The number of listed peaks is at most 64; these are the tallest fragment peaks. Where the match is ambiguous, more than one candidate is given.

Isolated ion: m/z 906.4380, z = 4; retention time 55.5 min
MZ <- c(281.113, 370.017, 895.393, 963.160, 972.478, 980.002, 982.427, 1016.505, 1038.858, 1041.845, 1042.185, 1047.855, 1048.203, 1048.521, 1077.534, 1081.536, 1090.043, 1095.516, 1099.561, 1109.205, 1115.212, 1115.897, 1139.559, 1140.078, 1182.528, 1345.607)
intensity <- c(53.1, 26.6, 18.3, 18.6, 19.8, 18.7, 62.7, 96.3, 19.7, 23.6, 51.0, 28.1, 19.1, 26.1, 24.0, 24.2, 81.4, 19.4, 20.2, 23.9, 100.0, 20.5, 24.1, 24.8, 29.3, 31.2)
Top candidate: GYPLLDHHFTPRPGAAETAFVYSISRQESNFD (prob. 90%)
PTMs: none; Elemental formula: C164H236N44O50; Calculated mass: 3621.7277 Da; Share of listed intensity explained: 54%; Backbone bonds with an ion: 9 of 31; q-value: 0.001; Protein: Soluble lytic murein transglycosylase SdpA (sdpA, A0A0H3C7P1); Organism: Caulobacter vibrioides; Specificity: one end was not made by the enzyme; Order taken from the database: G1-A19, R26-E28, S29-N30, F31-D32
Peak assignments:
281.11	y2+
895.39	y7+
982.43	y8+
1095.52	y9+
1182.53	y10+
1345.61	y11+
1016.51	b19++
1090.04	b20++
1139.56	b21++
1047.86	b28+++
972.48	b18-NH3++
1081.54	b20-NH3++

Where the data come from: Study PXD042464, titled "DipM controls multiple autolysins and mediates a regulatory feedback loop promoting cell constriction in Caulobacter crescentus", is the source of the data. Origin (species): Caulobacter vibrioides. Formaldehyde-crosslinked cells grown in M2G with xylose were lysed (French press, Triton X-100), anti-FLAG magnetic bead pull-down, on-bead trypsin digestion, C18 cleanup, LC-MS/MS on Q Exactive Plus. Sample details: strain: NA1000 derivative; material: cells; extract: anti-FLAG co-immunoprecipitation after formaldehyde crosslinking. Digestion enzyme: trypsin. How were the spectra acquired? On Q Exactive Plus, using HCD.